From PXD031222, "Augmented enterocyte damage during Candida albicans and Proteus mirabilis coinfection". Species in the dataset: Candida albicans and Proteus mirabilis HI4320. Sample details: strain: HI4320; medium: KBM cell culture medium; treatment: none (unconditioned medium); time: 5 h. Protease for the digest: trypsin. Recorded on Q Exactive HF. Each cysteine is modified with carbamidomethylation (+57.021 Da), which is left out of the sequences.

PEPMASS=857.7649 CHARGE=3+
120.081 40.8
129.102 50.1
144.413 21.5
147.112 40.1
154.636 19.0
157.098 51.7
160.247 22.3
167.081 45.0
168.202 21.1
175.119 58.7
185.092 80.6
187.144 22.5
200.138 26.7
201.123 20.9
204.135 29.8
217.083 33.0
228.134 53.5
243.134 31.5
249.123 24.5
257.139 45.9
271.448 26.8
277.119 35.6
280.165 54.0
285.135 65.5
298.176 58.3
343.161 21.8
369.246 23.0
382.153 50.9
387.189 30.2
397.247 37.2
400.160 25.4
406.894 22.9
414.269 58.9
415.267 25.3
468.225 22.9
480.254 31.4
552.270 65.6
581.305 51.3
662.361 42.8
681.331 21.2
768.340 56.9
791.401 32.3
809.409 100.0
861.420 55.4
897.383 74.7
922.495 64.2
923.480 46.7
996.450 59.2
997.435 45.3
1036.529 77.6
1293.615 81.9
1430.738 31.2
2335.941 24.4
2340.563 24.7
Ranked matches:
  LTGAHTVELNLEPSLVESEFEEK | very strong, 99%
PTMs: none | Calculated mass: 2570.2752 Da | Precursor error: -0.9 ppm | Explained intensity: 45% | Backbone bonds with an ion: 11 of 22 | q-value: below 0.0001 | From protein: NAD-dependent protein deacylase (npdA, B4EVF5) | Protein's organism: Proteus mirabilis | Measured neutral mass: 2570.273 Da | Residues the ladder does not order: L1-H5, V7-E8, L11-E12, P13-L15, S18-E19, F20-E22
Interpreted peaks: b8+ 809.409; y11+ 1293.615; b10+ 1036.529; y7+ 897.383; y4+ 552.270; b9+ 922.495; y8+ 996.450; internal PSL 298.176; y6+ 768.340; internal PSL-H2O 280.165; b6+ 581.305; y1-H2O+ 129.102; b7-H2O+ 662.361; F immonium 120.081; y1+ 147.112; b8-H2O+ 791.401; b5+ 480.254; y3-H2O+ 387.189; a2+ 187.144